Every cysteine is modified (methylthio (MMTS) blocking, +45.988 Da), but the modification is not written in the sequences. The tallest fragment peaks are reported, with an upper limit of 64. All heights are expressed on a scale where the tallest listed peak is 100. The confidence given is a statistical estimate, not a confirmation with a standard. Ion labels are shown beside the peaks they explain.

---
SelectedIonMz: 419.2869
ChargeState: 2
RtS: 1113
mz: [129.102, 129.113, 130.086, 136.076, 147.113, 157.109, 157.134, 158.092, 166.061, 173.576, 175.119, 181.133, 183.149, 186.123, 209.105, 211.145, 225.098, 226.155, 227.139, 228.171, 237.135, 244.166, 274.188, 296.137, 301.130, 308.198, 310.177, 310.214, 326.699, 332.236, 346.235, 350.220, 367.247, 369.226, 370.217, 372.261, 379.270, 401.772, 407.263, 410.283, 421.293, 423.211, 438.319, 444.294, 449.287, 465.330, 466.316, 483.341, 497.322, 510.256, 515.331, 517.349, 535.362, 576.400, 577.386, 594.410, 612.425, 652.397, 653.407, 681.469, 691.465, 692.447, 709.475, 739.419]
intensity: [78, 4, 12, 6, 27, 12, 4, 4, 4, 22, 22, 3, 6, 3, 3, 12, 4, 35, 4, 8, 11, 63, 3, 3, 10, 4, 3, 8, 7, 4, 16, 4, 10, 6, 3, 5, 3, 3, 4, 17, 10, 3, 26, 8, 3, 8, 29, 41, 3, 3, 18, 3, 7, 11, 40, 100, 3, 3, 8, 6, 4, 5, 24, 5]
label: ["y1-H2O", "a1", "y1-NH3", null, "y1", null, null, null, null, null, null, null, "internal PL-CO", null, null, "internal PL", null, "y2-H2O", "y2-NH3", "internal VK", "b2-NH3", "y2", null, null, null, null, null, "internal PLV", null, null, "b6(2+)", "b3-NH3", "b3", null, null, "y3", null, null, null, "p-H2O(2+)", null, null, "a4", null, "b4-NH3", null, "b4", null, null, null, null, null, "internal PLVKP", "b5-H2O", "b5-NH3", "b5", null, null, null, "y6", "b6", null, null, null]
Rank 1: RPLVKPK
Conf.: tentative
Also possible: RPIVKPK - tentative
Leucine and isoleucine cannot be told apart here.
Measured neutral mass: 836.559 Da

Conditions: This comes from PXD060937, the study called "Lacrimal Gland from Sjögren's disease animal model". The origin of the sample is Mus musculus. Sample conditions: material: lacrimal gland; strain: BALB/c; health: healthy control; time: 38 weeks of age; extract: urea lysate, S-Trap tryptic digest. Proteolytic enzyme: trypsin. Measured on Orbitrap Fusion ETD (HCD).